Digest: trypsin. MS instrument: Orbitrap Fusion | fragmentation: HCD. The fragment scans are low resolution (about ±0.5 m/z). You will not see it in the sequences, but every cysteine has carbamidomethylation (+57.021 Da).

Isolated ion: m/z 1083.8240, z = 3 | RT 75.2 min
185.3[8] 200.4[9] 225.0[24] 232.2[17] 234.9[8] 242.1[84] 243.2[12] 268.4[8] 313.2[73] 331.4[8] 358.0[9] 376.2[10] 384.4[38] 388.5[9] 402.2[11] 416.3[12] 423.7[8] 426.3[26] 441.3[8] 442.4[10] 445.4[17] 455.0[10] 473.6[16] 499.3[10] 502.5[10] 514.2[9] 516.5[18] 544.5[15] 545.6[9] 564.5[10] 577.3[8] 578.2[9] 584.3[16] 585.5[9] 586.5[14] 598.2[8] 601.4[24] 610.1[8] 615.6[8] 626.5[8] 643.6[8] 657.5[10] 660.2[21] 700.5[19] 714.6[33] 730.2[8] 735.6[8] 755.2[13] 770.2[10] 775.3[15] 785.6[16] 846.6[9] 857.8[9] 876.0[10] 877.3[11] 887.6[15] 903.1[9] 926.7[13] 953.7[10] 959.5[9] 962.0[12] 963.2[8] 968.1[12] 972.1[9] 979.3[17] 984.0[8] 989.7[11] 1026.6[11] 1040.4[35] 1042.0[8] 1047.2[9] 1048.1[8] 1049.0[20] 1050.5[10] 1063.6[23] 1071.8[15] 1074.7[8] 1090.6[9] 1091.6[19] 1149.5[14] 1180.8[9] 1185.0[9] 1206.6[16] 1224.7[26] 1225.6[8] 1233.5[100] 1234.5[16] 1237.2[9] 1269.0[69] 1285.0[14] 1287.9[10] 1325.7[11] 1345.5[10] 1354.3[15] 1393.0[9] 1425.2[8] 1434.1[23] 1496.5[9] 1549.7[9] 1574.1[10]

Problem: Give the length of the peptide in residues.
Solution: Residues: 30.

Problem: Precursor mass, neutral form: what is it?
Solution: First m/z − 1.00728, then × 3: 3248.450 Da.

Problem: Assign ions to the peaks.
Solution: y3++ 185.3, y2+ 232.2, b2+ 242.1, b3+ 313.2, b4+ 384.4, y7++ 423.7, y4+ 426.3, b5+ 544.5, b6+ 601.4, b7+ 714.6, b8+ 785.6, y7+ 846.6, y25+++ 903.1, b10+ 953.7, y18++ 1042.0, b21-H2O++ 1071.8, y9+ 1090.6, y19++ 1091.6, y22++ 1233.5, y23++ 1269.0, y26++ 1434.1, y13+ 1549.7

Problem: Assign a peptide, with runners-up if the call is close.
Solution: LQAACGIAPADVM(ox)VSTVENTDEDWSFGHGR
How sure: 99%
Also possible: none in contention

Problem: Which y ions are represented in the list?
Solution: y2, y3, y4, y7, y9, y13, y18, y19, y22, y23, y25 and y26.

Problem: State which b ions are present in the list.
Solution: b2, b3, b4, b5, b6, b7, b8 and b10.